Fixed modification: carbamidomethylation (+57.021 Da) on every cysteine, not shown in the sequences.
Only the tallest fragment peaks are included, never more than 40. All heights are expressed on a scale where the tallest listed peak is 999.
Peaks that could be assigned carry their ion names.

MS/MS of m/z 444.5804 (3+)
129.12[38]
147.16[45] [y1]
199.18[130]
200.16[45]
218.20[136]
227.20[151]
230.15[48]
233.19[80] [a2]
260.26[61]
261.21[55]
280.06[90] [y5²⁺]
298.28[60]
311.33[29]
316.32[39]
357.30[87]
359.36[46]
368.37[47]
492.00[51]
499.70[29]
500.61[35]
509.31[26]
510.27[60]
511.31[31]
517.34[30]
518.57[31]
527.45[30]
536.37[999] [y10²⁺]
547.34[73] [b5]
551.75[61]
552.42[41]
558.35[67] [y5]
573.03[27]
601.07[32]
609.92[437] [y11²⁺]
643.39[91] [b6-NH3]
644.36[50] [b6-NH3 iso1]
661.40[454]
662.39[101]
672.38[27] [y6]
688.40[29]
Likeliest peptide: IFAQSLNPEGKK
Confidence: very strong
Modified residues: none
Chemical formula: C60H98N16O18
Monoisotopic mass: 1330.7245 Da
Precursor mass error: -3.8 ppm
Bond coverage: 6 of 11
Source protein: Isoleucine--tRNA ligase (ileS, Q6MKX0)
Residues: 36-47
Protein's organism: Bdellovibrio bacteriovorus

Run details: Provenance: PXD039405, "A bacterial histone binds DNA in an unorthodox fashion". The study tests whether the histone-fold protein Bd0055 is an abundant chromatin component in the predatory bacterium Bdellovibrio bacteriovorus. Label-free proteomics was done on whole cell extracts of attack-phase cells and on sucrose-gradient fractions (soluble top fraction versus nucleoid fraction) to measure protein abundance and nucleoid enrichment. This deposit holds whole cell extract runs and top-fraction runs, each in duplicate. The sample: organism: Bdellovibrio bacteriovorus; material: cells; extract: sucrose gradient top fraction (soluble cytosolic proteins); method: LTQ Orbitrap Velos, CID, 120 min stepped gradient. The peptides result from digestion with trypsin. Frag. method: CID. MS2 resolution: low (0.5 m/z tolerance).